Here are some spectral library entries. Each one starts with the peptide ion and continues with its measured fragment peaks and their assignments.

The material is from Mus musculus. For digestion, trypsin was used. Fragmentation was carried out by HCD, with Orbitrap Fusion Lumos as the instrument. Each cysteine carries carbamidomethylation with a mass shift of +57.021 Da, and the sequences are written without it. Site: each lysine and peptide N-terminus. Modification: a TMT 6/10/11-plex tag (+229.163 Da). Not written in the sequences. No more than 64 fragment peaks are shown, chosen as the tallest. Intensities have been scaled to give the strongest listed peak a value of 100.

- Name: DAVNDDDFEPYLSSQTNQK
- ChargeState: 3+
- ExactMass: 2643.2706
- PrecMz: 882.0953
# Ion m/z,int,ion
120.08,27,imm(F)
136.08,9,imm(Y)
138.95,3,
175.12,4,
178.20,36,
201.12,3,int(LS)
216.10,3,int(SQ)
230.17,21,tag ion
231.10,4,
233.13,26,int(PY-CO)
242.15,3,
261.12,21,int(PY)
277.12,4,int(FE)
314.13,3,
345.20,9,b1+
374.21,4,int(PYL)
376.28,25,y1+
388.24,3,a2+
416.23,14,b2+
433.30,7,
443.23,2,
473.33,3,
487.31,8,a3+
487.72,3,
504.33,13,y2+
515.30,26,b3+
548.32,3,
601.35,4,y3-NH3+
618.38,20,y3+
629.34,10,b4+
719.42,30,y4+
734.40,3,
744.37,19,b5+
830.46,5,y5-NH3+
847.48,9,y5+
859.40,15,b6+
901.48,4,
902.44,3,
917.49,4,y6-NH3+
934.51,18,y6+
956.41,5,b7-H2O+
957.40,4,b7-NH3+
973.42,4,
973.49,4,
974.43,100,b7+
990.52,5,
1003.53,5,y7-H2O+
1004.52,8,y7-NH3+
1021.55,38,y7+
1062.43,4,
1093.50,9,a8+
1121.49,27,b8+
1134.63,12,y8+
1222.54,14,a9+
1232.53,4,b9-H2O+
1250.54,72,b9+
1297.70,4,y9+
1359.57,5,
1359.71,3,
1360.57,7,
1377.72,3,y10-NH3+
1394.75,13,y10+
1482.65,4,a11+
1510.65,4,b11+
Confidence: 0.99

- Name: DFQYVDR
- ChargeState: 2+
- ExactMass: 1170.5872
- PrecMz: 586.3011
# Ion m/z,int,ion
120.08,14,imm(F)
136.08,28,imm(Y)
158.06,5,
158.09,11,y1-NH3+
169.13,4,
175.12,98,y1+
178.20,15,
188.16,3,
197.13,3,
203.12,3,
226.08,7,
230.17,43,tag ion
235.14,4,
248.18,5,
255.11,3,
273.12,18,y2-NH3+
273.21,9,
276.13,12,int(FQ)
290.15,5,y2+
310.67,4,
345.20,36,b1+
372.19,4,y3-NH3+
376.28,49,
378.17,3,int(YVD)
389.22,4,y3+
433.30,3,
439.20,5,int(FQY)
463.31,4,
464.27,11,a2+
473.33,18,
489.36,4,
492.27,26,b2+
509.29,22,
535.25,5,y4-NH3+
552.28,11,y4+
568.40,7,
577.30,7,precursor-H2O++
577.79,5,precursor-NH3++
592.33,17,a3+
603.40,3,
620.32,100,b3+
663.31,4,y5-NH3+
680.34,7,y5+
686.44,3,
718.43,4,
738.37,4,
754.44,4,
755.39,22,a4+
766.36,4,b4-NH3+
780.45,3,
783.39,66,b4+
815.48,6,
827.40,84,y6+
854.46,6,a5+
882.46,15,b5+
925.50,4,
942.43,18,
996.44,4,
997.48,37,b6+
999.45,9,
1013.47,34,
1016.48,54,
1017.47,56,
1034.53,3,
Confidence: 0.99

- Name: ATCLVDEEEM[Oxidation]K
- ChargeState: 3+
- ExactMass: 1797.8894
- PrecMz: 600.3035
# Ion m/z,int,ion
120.08,2,
133.04,3,imm(C(cam))
136.08,3,
167.08,4,
175.12,3,
178.20,12,
185.06,4,
195.08,5,
213.09,3,
215.10,4,int(VD)
217.08,7,int(DE-CO)
230.16,6,y2-CH4SO++
230.17,26,tag ion
241.08,9,int(EE-H2O)
245.08,15,int(DE)
259.09,4,int(EE)
262.16,3,y2++
272.64,3,
273.21,4,a1+
281.65,3,
285.68,5,
301.21,8,b1+
350.20,6,
374.12,3,int(DEE)
374.26,3,a2+
376.28,52,y1+
384.24,2,b2-H2O+
402.25,13,b2+
419.28,9,
459.31,33,y2-CH4SO+
471.28,16,
523.31,20,y2+
534.29,14,a3+
544.27,3,b3-H2O+
562.29,100,b3+
570.35,8,
584.36,6,
586.41,3,
588.36,28,y3-CH4SO+
634.34,3,y3-H2O+
647.37,28,a4+
652.35,19,y3+
674.37,2,
675.37,92,b4+
681.38,2,
699.39,7,
717.40,14,y4-CH4SO+
746.44,7,a5+
763.38,3,y4-H2O+
774.44,28,b5+
781.40,9,y4+
810.42,3,
828.43,8,
846.44,6,y5-CH4SO+
889.46,47,b6+
892.43,3,y5-H2O+
910.44,5,y5+
943.46,5,
961.47,21,y6-CH4SO+
990.51,4,a7+
1018.51,14,b7+
1025.47,8,y6+
1060.54,2,y7-CH4SO+
1147.55,5,b8+
Confidence: 0.99